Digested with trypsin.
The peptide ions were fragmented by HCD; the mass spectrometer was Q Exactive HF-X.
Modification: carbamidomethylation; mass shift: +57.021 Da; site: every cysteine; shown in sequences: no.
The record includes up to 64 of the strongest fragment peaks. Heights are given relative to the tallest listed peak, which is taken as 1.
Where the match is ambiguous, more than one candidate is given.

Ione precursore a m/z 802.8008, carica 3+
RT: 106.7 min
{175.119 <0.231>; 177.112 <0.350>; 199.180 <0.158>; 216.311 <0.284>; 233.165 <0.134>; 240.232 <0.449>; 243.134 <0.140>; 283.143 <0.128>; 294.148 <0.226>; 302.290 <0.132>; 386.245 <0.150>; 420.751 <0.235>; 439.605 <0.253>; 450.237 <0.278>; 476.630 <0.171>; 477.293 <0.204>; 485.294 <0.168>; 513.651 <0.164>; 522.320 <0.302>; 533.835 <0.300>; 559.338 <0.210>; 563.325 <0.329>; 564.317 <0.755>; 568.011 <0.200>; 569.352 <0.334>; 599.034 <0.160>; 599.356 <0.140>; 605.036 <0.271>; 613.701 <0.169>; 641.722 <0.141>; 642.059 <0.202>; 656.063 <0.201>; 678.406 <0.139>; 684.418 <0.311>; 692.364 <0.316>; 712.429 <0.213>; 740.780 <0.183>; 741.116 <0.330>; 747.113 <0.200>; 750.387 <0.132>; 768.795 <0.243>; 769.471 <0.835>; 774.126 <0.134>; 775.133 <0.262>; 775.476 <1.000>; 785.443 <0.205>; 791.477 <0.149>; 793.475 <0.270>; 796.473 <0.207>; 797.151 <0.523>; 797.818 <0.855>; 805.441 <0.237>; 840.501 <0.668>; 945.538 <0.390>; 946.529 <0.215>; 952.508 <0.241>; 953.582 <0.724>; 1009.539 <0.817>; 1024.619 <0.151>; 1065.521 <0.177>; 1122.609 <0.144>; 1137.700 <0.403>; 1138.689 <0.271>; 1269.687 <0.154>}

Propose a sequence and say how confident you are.
  IPALGLFQIIAFIGFLEIGVM[Oxidation]K	98%

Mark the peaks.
[(294.148, "y2"), (450.237, "y4"), (563.325, "y5"), (599.356, "internal PALGLF"), (692.364, "y6"), (712.429, "b7"), (805.441, "y7"), (840.501, "b8"), (945.538, "y9-CH4SO"), (952.508, "y8"), (953.582, "b9"), (1009.539, "y9"), (1122.609, "y10"), (1137.700, "b11"), (1269.687, "y11")]

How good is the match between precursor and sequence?
Compared with the calculated m/z (802.8005), the error amounts to +0.4 ppm.

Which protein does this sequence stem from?
Light harvesting complex protein (LHCP27, D7FKU2), residues 40 to 61.

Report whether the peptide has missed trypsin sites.
Zero missed sites.